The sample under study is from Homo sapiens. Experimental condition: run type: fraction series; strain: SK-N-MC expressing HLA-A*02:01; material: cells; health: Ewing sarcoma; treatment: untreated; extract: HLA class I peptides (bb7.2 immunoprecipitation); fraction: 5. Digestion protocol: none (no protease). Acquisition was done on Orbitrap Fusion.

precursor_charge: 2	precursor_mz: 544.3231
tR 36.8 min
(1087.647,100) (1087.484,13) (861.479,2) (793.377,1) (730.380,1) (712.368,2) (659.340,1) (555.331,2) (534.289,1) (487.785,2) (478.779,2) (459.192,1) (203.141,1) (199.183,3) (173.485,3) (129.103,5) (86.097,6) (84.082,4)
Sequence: LLDKSAEKAL
Match confidence: strong
Chemical formula: C48H86N12O16 | Precursor error: +2.9 ppm | Intensity explained: 13% | Bond coverage: 4 of 9 | From protein: Replication termination factor 2 (RTF2, Q9BY42) | Taxon: Homo sapiens | Measured neutral mass: 1086.632 Da | Order not shown by the fragments: D3-K8
Fragment assignments:
  203.141 y2
  861.479 y8
  487.785 y9^2
  478.779 b9^2
  199.183 a2
  84.082 K-NH3 immonium
  86.097 L/I immonium